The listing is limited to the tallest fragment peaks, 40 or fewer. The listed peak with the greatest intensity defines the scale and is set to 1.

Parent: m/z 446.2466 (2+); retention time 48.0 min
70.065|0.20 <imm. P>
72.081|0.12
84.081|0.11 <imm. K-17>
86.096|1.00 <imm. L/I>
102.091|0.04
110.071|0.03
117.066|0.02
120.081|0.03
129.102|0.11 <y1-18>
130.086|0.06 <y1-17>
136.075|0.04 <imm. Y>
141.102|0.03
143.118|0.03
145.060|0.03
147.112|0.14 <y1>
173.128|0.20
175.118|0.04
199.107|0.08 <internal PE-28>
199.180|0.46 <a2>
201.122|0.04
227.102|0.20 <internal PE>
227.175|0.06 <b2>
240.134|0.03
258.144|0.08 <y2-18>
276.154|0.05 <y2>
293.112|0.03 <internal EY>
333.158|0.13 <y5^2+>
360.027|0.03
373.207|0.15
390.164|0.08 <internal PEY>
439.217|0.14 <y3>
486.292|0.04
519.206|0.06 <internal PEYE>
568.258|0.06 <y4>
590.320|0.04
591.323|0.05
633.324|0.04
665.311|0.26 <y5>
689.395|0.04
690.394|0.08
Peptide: LIPEYEK
Chance of being right: 99%
Error: +4.2 ppm
Intensity explained: 75%
Bond coverage: 5 of 6
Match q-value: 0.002
Observed mass: 890.479 Da
Residues whose order the peaks leave open: none

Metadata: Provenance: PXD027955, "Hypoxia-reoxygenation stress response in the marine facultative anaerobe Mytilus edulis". Sampled organism(s): Mytilus edulis. Conditions of this sample: material: digestive gland mitochondria; extract: phosphoprotein enrichment; treatment: normoxic control. Proteolysis was carried out with trypsin. The data come from Q Exactive.